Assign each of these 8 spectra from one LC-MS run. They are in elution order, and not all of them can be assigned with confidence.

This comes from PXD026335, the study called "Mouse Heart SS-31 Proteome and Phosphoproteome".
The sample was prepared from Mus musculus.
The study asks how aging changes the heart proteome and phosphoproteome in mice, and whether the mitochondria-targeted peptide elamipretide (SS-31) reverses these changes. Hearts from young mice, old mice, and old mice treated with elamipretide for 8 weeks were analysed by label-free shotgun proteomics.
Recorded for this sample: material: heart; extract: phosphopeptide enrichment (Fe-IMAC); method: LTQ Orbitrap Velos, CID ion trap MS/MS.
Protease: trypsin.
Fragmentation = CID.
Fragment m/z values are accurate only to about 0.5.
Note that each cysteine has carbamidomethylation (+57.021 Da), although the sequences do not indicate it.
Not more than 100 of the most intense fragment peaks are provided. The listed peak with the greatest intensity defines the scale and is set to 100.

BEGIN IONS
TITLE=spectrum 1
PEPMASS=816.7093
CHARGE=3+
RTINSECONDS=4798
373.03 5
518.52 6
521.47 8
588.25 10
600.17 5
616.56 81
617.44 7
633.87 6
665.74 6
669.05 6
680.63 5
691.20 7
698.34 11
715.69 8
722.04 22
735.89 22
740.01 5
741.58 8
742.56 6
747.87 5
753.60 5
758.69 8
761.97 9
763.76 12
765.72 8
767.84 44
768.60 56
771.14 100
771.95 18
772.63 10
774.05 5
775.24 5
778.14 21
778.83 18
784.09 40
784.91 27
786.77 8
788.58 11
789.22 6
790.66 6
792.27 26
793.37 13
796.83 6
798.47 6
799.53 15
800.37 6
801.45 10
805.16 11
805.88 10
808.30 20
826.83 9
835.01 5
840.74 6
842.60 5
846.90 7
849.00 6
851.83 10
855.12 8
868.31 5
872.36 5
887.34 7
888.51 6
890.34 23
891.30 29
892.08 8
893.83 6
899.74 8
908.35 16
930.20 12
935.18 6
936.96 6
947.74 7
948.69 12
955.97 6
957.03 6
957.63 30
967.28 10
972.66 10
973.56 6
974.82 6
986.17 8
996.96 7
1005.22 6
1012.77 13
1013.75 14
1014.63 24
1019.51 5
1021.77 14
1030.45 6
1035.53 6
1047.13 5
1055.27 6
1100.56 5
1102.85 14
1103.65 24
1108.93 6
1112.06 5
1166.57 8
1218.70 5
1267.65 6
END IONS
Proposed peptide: ENYEDQEPLVGHES[+79.9663]PITLAAR
Posterior probability: 0.95
Peaks accounted for: 588.25 (y_10++); 616.56 (y_11++); 665.74 (y_12++); 899.74 (y_16++); 1021.77 (y_18++); 1102.85 (y_19++); 735.89 (y_19+++); 1005.22 (b_8); 972.66 (y_18-H3PO4++); 767.84 (y_20-H2O+++); 805.16 (b_14-H3PO4++); 722.04 (y_14-H3PO4++ or y_13++); 771.14 (y_14++ or b_13++); 891.30 (b_7-NH3 or y_8-NH3); 908.35 (y_8 or b_7); 784.09 (p-H3PO4+++)

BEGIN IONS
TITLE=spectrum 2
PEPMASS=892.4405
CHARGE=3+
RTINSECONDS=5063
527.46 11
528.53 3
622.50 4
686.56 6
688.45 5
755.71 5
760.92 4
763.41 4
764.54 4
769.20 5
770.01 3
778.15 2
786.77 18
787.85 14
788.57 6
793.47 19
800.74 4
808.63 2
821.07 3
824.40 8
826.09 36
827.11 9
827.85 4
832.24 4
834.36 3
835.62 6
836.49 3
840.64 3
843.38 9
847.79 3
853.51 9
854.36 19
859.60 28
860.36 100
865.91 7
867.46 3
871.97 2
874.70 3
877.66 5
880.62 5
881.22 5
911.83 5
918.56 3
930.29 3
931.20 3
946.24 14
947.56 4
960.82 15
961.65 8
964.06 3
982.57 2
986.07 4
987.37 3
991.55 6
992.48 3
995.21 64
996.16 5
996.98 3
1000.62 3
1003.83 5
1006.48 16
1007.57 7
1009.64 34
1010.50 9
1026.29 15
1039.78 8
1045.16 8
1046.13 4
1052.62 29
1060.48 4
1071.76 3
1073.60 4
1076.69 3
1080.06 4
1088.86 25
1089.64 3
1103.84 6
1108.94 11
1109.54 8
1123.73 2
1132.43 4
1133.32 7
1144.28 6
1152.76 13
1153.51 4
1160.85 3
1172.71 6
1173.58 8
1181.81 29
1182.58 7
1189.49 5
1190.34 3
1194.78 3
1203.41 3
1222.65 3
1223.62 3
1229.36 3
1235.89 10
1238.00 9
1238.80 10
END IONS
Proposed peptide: SLLGESAPALHLNKGT[+79.9663]PSQS[+79.9663]PVVGR
Posterior probability: 0.75
Other possibilities: SLLGESAPALHLNKGT[+79.9663]PS[+79.9663]QSPVVGR (prob. 0.25)
Peaks accounted for, assuming the first: 527.46 (y_5); 1006.48 (y_9); 1009.64 (y_18++); 1045.16 (y_19++); 1088.86 (y_20++); 1181.81 (y_22++); 1238.00 (y_23++); 826.09 (y_23+++); 1076.69 (b_11); 1039.78 (y_20-H3PO4++); 786.77 (b_16-H3PO4++); 1026.29 (b_20-H3PO4++); 960.82 (y_17++ or y_18-H3PO4++); 528.53 (y_5 isotope); 1007.57 (y_9 isotope)

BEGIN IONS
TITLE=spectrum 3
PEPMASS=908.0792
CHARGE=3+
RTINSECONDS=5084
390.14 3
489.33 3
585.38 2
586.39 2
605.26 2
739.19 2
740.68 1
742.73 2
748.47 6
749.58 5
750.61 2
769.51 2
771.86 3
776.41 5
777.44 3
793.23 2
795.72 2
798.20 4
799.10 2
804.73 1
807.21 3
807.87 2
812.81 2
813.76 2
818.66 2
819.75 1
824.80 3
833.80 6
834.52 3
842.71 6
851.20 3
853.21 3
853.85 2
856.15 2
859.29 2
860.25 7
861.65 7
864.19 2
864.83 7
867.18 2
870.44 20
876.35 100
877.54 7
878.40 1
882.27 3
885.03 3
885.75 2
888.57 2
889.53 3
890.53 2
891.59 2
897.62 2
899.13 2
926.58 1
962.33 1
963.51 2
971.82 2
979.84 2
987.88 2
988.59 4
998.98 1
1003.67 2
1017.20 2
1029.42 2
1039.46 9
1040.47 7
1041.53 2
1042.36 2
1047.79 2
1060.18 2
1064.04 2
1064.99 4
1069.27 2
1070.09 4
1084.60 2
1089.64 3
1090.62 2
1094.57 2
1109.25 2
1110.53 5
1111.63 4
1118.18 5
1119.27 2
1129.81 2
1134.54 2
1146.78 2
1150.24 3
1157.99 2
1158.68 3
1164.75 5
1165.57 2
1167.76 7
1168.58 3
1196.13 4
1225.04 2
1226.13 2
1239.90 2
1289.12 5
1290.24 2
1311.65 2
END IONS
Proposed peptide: RTLTIS[+79.9663]QCSLADDAAYQCVVGGEK
Posterior probability: 0.75
Other possibilities: RTLTISQCS[+79.9663]LADDAAYQCVVGGEK (prob. 0.20)
Peaks accounted for, assuming the first: 390.14 (y_4); 489.33 (y_5); 748.47 (y_7); 876.35 (y_8); 1039.46 (y_9); 1110.53 (y_10); 1118.18 (b_20-H3PO4++); 877.54 (y_8 isotope); 1111.63 (y_10 isotope)

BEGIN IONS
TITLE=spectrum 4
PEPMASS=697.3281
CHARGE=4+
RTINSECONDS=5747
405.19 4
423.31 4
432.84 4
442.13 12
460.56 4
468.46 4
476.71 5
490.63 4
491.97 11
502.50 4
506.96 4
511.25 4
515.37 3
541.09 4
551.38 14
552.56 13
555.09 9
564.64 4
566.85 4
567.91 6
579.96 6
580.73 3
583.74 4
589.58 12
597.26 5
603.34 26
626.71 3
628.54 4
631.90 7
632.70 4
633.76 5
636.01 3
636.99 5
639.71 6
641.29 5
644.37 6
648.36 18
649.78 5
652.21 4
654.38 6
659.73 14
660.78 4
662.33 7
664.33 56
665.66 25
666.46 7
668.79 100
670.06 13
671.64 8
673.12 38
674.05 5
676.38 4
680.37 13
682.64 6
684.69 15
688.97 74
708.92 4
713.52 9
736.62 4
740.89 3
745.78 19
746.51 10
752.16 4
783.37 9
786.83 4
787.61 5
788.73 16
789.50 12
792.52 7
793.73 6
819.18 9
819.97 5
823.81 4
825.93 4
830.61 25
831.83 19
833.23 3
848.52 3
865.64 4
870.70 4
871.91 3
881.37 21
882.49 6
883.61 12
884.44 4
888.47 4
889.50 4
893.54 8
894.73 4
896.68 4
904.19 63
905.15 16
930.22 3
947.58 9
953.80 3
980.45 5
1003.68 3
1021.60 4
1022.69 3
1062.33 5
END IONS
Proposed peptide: KRIEGGSS[+79.9663]NVFSM[+15.9949]FEQTQIQEFK
Posterior probability: 0.40
Other possibilities: KRIEGGSSNVFS[+79.9663]M[+15.9949]FEQTQIQEFK (prob. 0.30); KRIEGGS[+79.9663]SNVFSM[+15.9949]FEQTQIQEFK (prob. 0.30)
Peaks accounted for, assuming the first: 423.31 (y_3); 551.38 (y_4); 664.33 (y_5); 792.52 (y_6); 893.54 (y_7); 641.29 (b_6); 555.09 (b_10++); 745.78 (b_13++); 819.18 (b_14++); 883.61 (b_15++); 589.58 (b_15+++); 947.58 (b_16++); 673.12 (p-H3PO4++++); 894.73 (y_7 isotope)

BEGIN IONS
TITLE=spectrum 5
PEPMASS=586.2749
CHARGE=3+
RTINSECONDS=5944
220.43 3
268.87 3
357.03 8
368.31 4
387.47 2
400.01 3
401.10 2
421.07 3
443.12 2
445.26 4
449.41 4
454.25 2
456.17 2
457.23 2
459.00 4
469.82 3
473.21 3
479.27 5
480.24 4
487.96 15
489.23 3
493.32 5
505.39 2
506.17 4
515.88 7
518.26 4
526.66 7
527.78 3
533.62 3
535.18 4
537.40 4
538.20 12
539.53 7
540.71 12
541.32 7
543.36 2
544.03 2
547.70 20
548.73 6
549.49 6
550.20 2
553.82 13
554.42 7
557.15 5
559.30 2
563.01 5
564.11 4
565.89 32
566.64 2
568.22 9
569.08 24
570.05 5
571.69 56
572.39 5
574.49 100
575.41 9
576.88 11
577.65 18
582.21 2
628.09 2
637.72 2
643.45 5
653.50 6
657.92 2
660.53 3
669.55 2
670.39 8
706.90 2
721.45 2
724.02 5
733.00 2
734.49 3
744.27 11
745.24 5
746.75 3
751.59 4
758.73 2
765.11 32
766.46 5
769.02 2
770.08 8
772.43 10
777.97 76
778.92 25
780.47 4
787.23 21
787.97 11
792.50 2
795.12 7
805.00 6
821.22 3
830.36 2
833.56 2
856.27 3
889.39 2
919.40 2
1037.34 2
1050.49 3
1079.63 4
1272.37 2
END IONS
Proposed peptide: unassigned

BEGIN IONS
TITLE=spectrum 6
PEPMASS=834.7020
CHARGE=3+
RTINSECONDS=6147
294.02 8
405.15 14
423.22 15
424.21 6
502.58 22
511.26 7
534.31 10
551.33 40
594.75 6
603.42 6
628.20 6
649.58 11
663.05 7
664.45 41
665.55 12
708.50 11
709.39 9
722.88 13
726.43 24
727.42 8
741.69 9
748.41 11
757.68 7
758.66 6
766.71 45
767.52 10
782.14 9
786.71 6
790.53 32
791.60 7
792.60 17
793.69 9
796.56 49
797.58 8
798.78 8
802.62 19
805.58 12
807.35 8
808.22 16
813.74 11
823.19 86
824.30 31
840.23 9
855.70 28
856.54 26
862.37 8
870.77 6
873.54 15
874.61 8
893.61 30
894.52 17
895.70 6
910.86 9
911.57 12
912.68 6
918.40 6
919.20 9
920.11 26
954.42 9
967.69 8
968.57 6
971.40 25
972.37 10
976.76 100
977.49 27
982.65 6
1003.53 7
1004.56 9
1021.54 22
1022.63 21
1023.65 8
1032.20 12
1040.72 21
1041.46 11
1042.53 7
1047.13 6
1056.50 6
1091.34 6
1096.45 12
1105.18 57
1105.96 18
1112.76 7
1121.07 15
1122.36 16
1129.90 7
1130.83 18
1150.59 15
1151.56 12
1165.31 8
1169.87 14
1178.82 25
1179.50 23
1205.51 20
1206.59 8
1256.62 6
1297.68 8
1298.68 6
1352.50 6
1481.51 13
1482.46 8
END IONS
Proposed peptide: IEGGSS[+79.9663]NVFSM[+15.9949]FEQTQIQEFK
Posterior probability: 0.50
Other possibilities: IEGGS[+79.9663]SNVFSM[+15.9949]FEQTQIQEFK (prob. 0.50)
Peaks accounted for, assuming the first: 423.22 (y_3); 551.33 (y_4); 664.45 (y_5); 792.60 (y_6); 893.61 (y_7); 1021.54 (y_8); 511.26 (y_8++); 1150.59 (y_9); 1297.68 (y_10); 649.58 (y_10++); 722.88 (y_11++); 766.71 (y_12++); 840.23 (y_13++); 1130.83 (y_19++); 971.40 (b_9); 1205.51 (b_11); 603.42 (b_11++); 1352.50 (b_12); 1481.51 (b_13); 805.58 (b_14++); 920.11 (b_16++); 976.76 (b_17++); 1040.72 (b_18++); 1105.18 (b_19++); 1178.82 (b_20++); 534.31 (y_4-NH3); 1003.53 (y_8-H2O); 1004.56 (y_8-NH3); 726.43 (b_8-H3PO4); 873.54 (b_9-H3PO4); 954.42 (b_9-NH3); 1041.46 (b_10-NH3); 796.56 (b_14-H2O++); 910.86 (b_16-H2O++); 665.55 (y_5 isotope); 727.42 (b_8-H3PO4 isotope); 793.69 (y_6 isotope); 874.61 (b_9-H3PO4 isotope); 894.52 (y_7 isotope); 972.37 (b_9 isotope); 1042.53 (b_10-NH3 isotope); 1151.56 (y_9 isotope); 1206.59 (b_11 isotope); 1298.68 (y_10 isotope); 1482.46 (b_13 isotope)

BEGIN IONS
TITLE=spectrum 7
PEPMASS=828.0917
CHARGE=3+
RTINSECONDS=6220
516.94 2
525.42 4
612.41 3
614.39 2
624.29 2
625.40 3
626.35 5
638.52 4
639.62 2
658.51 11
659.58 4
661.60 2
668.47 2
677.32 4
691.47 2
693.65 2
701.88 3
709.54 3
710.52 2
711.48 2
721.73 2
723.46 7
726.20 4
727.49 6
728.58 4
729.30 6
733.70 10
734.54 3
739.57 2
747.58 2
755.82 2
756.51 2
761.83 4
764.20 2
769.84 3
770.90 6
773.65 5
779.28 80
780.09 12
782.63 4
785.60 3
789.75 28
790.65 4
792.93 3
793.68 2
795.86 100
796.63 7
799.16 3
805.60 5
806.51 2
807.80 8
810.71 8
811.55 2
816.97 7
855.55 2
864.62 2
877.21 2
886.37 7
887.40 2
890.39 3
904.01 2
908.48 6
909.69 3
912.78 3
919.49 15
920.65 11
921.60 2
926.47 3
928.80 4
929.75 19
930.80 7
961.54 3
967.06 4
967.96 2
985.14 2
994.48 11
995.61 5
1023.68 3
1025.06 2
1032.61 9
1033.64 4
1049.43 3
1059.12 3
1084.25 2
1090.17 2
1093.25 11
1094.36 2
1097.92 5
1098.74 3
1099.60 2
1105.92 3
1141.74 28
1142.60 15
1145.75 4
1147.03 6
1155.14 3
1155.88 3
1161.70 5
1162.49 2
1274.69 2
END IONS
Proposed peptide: TVS[+79.9663]QESLTPGKLEINFEQLLR
Posterior probability: 0.55
Other possibilities: TVSQES[+79.9663]LTPGKLEINFEQLLR (prob. 0.20); TVSQESLT[+79.9663]PGKLEINFEQLLR (prob. 0.10); T[+79.9663]VSQESLTPGKLEINFEQLLR (prob. 0.10)
Peaks accounted for, assuming the first: 658.51 (y_5); 805.60 (y_6); 919.49 (y_7); 1032.61 (y_8); 1161.70 (y_9); 1274.69 (y_10); 779.28 (y_13++); 929.75 (y_16++); 994.48 (y_17++); 1141.74 (y_19++); 926.47 (b_8); 612.41 (b_12-H3PO4++); 733.70 (b_14-H3PO4++); 795.86 (p-H3PO4+++); 659.58 (y_5 isotope); 806.51 (y_6 isotope); 920.65 (y_7 isotope); 1033.64 (y_8 isotope)

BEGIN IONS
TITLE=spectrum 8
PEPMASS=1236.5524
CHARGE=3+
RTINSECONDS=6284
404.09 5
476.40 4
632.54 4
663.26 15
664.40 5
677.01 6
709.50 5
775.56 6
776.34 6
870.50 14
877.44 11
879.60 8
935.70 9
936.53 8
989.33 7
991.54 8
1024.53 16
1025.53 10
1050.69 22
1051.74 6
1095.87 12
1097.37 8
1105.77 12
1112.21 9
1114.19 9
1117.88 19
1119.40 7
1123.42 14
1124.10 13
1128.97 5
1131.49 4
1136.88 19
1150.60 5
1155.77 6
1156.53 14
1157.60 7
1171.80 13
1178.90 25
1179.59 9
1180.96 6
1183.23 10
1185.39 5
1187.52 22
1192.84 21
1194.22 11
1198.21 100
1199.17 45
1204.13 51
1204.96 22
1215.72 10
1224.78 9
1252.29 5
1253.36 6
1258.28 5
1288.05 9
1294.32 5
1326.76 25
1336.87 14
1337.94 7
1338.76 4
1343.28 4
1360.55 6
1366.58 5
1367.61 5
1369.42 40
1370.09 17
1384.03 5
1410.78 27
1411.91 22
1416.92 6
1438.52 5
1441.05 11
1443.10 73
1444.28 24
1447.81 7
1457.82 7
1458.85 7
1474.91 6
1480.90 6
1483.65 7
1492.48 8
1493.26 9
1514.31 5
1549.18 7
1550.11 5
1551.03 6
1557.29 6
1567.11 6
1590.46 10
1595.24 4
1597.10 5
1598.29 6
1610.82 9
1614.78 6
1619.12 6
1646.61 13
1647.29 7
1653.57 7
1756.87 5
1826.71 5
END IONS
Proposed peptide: IEGGS[+79.9663]SNVFSM[+15.9949]FEQTQIQEFKEAFTIMDQNR
Posterior probability: 0.50
Other possibilities: IEGGSS[+79.9663]NVFSM[+15.9949]FEQTQIQEFKEAFTIMDQNR (prob. 0.45)
Peaks accounted for, assuming the first: 663.26 (y_5); 776.34 (y_6); 877.44 (y_7); 1024.53 (y_8); 1224.78 (y_10); 1756.87 (y_14); 935.70 (y_15++); 1114.19 (y_18++); 1252.29 (y_20++); 1369.42 (y_22++); 1443.10 (y_23++); 1492.48 (y_24++); 1549.18 (y_25++); 1117.88 (y_27+++); 1136.88 (y_28+++); 1646.61 (b_28++); 1610.82 (y_13-H2O); 1187.52 (b_11-H2O); 991.54 (b_18-H3PO4++); 1258.28 (b_22-H3PO4++); 1597.10 (b_28-H3PO4++); 1178.90 (y_19++ or b_20++); 1204.13 (p-H3PO4+++); 664.40 (y_5 isotope); 1025.53 (y_8 isotope)